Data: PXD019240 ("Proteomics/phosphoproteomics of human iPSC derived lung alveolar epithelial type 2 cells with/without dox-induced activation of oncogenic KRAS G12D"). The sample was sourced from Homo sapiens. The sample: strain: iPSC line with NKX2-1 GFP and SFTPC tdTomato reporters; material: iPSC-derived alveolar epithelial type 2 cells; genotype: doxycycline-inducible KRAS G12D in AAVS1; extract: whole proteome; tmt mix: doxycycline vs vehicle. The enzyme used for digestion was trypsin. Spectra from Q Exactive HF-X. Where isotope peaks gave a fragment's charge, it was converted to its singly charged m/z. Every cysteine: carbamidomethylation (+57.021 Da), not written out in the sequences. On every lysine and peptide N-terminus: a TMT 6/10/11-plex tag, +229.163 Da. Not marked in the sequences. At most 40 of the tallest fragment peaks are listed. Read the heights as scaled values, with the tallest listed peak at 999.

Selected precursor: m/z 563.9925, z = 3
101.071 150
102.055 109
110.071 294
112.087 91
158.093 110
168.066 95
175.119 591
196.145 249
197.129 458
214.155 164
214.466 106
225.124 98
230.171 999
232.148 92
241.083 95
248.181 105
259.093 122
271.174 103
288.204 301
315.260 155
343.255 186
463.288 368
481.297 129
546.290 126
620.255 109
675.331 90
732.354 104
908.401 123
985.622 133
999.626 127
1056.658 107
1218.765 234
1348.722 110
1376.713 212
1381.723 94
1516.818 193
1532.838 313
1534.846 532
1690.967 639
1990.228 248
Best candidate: ILQKYNHCR, 0.90
PTMs: only the fixed ones
Calculated monoisotopic mass: 1688.9550 Da
Cleavages seen: 3 of 8
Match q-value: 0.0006
Protein match: UTP--glucose-1-phosphate uridylyltransferase (UGP2, Q16851)
Protein positions: 174-182
Taxon: Homo sapiens
Measured neutral mass: 1688.956 Da
Stretches of unproven order: L2-N6, H7-C8
Identified fragments: 230.17 intact tag, 175.12 y1, 110.07 immonium H, 1218.77 b6, 343.26 b1, 315.26 a1, 101.07 immonium Q, 158.09 y1-NH3, 112.09 immonium R-NH3